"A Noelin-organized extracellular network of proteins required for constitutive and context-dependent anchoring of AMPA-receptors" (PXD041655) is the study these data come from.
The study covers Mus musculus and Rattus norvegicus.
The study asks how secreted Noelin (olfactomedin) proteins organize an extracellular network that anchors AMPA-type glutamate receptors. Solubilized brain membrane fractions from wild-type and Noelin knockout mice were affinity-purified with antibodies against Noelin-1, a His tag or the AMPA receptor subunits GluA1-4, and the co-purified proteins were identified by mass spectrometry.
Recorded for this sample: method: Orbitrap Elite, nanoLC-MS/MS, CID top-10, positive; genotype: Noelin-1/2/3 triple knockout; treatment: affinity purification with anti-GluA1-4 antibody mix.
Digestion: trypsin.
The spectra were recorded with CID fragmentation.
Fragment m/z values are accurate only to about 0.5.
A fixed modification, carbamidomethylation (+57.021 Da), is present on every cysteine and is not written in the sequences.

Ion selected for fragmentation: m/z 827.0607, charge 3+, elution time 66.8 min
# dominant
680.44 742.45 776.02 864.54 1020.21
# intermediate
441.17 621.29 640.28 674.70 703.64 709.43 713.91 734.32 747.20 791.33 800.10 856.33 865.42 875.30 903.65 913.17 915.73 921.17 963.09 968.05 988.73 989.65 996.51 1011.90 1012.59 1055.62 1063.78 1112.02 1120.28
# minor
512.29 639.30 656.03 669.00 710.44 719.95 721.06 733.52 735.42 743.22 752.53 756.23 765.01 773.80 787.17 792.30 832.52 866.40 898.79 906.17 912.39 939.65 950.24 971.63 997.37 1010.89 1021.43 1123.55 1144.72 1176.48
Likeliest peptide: [Gln->pyro-Glu]-QEISPTLLMGM[Oxidation]RPLCSAQYER (95%)
PTMs: cyclisation to pyroglutamate on the N-terminus and oxidation on M11; Formula: C105H171N29O34S3; Mass error: -4.1 ppm; Bond coverage: 10 of 20; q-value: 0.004; Order not shown by the fragments: Q1-E2, L8-M9, P13-R21
Peak identities: 1020.21: y17 2+; 864.54: y14 2+; 742.45: y12 2+; 680.44: y17 3+; 709.43: y18 3+; 734.32: b7-H2O; 1063.78: y18 2+; 921.17: y15 2+; 640.28: y10 2+; 621.29: b6-H2O; 1120.28: y19 2+; 996.51: b9; 441.17: b4; 713.91: y11 2+; 735.42: b7-H2O M+1; 971.63: y16 2+; 1123.55: y9; 997.37: b9 M+1; 639.30: b6